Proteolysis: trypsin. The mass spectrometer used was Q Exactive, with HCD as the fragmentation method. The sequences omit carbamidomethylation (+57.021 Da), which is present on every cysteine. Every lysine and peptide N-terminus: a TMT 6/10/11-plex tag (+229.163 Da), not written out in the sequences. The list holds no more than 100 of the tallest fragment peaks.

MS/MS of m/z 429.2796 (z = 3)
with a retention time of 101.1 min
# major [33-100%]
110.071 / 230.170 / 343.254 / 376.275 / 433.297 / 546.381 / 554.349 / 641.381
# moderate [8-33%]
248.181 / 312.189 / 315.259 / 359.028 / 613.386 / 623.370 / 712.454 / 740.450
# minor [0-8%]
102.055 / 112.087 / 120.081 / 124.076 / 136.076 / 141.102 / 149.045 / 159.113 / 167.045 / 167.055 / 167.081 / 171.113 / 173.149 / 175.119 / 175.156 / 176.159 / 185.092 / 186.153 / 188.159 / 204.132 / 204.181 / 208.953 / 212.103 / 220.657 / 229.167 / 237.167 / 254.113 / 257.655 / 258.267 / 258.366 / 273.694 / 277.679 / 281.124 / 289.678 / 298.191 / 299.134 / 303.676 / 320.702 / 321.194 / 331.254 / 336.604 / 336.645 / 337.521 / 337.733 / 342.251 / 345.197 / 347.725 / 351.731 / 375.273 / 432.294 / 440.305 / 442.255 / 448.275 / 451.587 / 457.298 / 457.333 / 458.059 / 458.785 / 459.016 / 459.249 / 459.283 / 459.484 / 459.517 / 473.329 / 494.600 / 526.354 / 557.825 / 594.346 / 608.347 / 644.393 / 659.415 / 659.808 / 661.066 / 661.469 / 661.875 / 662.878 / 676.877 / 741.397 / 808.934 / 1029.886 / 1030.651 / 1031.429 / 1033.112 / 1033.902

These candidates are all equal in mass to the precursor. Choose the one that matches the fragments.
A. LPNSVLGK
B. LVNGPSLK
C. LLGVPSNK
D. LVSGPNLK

Chosen: A (LPNSVLGK). The counts of b and y ions that match are 9 for A, 3 for B, 2 for C and 2 for D.

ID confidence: firm, 99%
Peaks accounted for: 376.275: y1; 433.297: y2; 546.381: y3; 273.694: y3^2+; 343.254: b1; 440.305: b2; 554.349: b3; 641.381: b4; 740.450: b5; 623.370: b4-H2O; 315.259: a1; 526.354: a3; 613.386: a4; 712.454: a5; 171.113: internal LG; 212.103: internal PN; 281.124: internal PNS-H2O; 299.134: internal PNS; 230.170: tag ion